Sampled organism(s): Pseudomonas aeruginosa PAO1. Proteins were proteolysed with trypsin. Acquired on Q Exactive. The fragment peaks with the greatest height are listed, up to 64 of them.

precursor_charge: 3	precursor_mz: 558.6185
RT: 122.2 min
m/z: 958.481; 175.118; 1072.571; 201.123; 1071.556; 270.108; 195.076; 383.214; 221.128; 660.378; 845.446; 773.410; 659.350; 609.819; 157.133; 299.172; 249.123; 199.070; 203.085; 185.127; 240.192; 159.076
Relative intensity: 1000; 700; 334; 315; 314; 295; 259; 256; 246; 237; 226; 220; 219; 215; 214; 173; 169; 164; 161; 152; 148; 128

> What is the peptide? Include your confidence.
ASEMAILNANYIAHR
Estimated confidence: 99%
Other possibilities: none

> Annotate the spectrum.
y8+ = 958.481, y1+ = 175.118, y9+ = 1071.556, b3-H2O+ = 270.108, y3+ = 383.214, y6+ = 773.410, internal AI-CO = 157.133, internal LNA = 299.172, internal MA = 203.085, internal AI = 185.127, b2+ = 159.076